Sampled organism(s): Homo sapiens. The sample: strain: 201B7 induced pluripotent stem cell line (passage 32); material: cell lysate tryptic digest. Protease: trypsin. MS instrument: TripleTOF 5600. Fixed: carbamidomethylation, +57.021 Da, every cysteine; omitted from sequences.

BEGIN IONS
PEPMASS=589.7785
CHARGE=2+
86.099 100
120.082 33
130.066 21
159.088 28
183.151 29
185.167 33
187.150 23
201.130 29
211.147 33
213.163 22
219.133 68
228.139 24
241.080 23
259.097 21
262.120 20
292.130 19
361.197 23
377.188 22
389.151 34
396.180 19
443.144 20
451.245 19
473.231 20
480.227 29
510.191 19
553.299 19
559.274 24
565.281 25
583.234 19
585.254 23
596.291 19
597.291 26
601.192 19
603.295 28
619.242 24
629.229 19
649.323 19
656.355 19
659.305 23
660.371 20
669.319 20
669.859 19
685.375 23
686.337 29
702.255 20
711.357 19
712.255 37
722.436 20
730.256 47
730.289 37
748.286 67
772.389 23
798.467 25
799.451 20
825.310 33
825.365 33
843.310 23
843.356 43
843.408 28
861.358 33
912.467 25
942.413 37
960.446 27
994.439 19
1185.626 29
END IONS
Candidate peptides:
#1 EESDWTIVLS	0.90
Mods: none | Chemical formula: C52H79N11O20 | Theoretical neutral mass: 1177.5503 Da | Precursor mass error: -6.6 ppm | Matched intensity: 30% | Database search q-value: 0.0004 | From protein: Branched-chain-amino-acid aminotransferase, cytosolic (BCAT1, P54687) | Species: Homo sapiens | Neutral mass: 1177.542 Da | Stretches of unproven order: S3-T6, L9-S10
Ions assigned: 86.099 imm. L/I, 219.133 y2, 748.286 b6, 730.256 b6-H2O, 843.356 b7-H2O, 942.413 b8-H2O, 389.151 int. SDW, 861.358 b7, 960.446 b8, 241.080 b2-H2O, 259.097 b2, 443.144 b4-H2O, 629.229 b5-H2O